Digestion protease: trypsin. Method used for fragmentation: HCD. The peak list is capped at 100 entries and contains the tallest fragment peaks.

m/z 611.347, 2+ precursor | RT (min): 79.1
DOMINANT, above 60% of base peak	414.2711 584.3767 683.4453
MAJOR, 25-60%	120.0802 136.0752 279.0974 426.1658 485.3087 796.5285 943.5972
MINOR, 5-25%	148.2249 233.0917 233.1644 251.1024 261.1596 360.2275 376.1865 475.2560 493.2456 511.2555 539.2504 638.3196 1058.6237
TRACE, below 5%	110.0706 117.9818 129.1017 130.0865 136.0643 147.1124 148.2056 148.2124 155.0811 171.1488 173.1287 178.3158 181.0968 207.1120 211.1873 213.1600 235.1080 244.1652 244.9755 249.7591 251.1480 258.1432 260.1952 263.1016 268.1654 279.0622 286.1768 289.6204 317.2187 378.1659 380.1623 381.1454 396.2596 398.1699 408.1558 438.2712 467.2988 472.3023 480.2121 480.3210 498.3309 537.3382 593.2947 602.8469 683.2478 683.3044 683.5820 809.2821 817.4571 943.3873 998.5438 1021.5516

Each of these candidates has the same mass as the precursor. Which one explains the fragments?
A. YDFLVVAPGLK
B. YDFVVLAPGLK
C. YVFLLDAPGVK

YDFLVVAPGLK, listed as A. Compare the matched b and y ions: 15 for A, 11 for B and 2 for C.

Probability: 99%
Peak annotations:
y7: 683.4453
y6: 584.3767
y4: 414.2711
b3: 426.1658
b2: 279.0974
immonium F: 120.0802
y8: 796.5285
y5: 485.3087
y9: 943.5972
immonium Y: 136.0752
a2: 251.1024
int(FL-CO): 233.1644
b4: 539.2504
y10: 1058.6237
int(FL): 261.1596
a4: 511.2555
int(DFL): 376.1865
b5: 638.3196
int(DFLV): 475.2560
int(FLV): 360.2275
int(PG): 155.0811
y1: 147.1124
int(DF): 263.1016
int(VAP): 268.1654
int(DF-CO): 235.1080
y4-H2O: 396.2596
y2: 260.1952
y3: 317.2187
int(LV): 213.1600
y9²⁺: 472.3023
a3: 398.1699
y1-H2O: 129.1017
b3-H2O: 408.1558
y1-NH3: 130.0865